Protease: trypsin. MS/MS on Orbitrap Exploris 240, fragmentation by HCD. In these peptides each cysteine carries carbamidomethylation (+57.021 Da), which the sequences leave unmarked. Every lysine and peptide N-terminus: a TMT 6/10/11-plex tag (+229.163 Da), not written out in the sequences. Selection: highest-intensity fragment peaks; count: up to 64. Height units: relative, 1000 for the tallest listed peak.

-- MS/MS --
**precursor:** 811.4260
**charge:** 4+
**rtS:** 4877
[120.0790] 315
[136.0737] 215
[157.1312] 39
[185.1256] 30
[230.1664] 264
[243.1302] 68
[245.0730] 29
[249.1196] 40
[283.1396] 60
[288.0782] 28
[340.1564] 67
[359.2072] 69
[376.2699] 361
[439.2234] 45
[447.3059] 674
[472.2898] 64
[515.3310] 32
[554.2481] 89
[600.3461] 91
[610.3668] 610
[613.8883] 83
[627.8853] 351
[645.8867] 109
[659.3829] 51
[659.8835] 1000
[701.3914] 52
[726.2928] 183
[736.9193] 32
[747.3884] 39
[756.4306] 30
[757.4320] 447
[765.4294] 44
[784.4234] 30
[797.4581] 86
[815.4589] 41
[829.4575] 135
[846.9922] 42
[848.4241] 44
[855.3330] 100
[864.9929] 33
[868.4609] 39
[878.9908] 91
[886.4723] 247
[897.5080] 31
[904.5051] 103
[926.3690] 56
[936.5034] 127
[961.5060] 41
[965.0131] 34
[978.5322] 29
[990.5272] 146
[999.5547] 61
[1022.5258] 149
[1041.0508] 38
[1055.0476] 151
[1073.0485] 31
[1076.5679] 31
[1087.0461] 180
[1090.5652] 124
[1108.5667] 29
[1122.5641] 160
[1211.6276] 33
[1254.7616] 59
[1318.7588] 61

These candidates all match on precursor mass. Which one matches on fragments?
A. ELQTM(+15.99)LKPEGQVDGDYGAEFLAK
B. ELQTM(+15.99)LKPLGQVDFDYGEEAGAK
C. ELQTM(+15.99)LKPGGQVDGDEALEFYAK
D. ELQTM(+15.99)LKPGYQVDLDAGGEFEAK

Answer: C
Ion types: b and y; matched: 10 for A, 10 for B, 23 for C and 11 for D.

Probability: 99%
Annotation: imm(F) at 120.0790, imm(Y) at 136.0737, int. AL-CO at 157.1312, int. AL at 185.1256, tag ion at 230.1664, int. LE at 243.1302, int. DE at 245.0730, int. DGD at 288.0782, int. PGGQ at 340.1564, b1 at 359.2072, y1 at 376.2699, int. PGGQV at 439.2234, y2 at 447.3059, b2 at 472.2898, int. PGGQVD at 554.2481, b3 at 600.3461, y3 at 610.3668, b7++ at 659.8835, b4 at 701.3914, b9++ at 736.9193, b10-H2O++ at 756.4306, y4 at 757.4320, b10++ at 765.4294, b5-CH4SO at 784.4234, b11++ at 829.4575, b5 at 848.4241, y5-H2O at 868.4609, b12++ at 878.9908, y5 at 886.4723, b6-CH4SO at 897.5080, b13++ at 936.5034, b6 at 961.5060, b14++ at 965.0131, y6 at 999.5547, b15++ at 1022.5258, b16++ at 1087.0461, b17++ at 1122.5641, b7-CH4SO at 1254.7616, b7 at 1318.7588